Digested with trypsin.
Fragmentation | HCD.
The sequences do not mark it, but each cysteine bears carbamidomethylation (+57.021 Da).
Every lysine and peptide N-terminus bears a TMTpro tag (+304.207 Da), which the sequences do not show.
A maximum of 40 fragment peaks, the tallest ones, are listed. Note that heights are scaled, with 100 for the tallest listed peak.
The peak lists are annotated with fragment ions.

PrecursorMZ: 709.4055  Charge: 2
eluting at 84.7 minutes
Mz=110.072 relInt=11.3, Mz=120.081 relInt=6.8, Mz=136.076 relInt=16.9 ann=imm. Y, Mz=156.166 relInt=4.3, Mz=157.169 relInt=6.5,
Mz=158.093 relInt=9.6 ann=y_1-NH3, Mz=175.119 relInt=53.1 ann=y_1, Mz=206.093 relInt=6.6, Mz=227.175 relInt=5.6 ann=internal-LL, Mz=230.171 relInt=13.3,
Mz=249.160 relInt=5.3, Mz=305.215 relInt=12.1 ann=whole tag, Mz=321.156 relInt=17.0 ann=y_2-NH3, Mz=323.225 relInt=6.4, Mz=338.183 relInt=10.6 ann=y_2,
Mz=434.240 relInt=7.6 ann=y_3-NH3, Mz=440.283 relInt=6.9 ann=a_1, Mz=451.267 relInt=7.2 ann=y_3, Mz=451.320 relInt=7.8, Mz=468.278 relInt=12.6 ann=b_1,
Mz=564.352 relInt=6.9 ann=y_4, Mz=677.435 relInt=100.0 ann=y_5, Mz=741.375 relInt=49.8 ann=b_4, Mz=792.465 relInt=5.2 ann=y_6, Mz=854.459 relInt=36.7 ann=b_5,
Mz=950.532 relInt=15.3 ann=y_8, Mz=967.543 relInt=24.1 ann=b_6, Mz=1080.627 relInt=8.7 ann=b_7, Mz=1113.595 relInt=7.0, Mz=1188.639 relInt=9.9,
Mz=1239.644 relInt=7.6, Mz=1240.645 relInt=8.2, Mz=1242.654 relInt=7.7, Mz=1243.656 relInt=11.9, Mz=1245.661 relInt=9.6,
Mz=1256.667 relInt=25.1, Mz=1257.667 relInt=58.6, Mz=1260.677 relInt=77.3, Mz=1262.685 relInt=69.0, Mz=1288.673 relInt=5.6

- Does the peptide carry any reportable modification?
  No, there is none to report.

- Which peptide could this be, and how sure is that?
  YGTDLLLYR, secure, 99%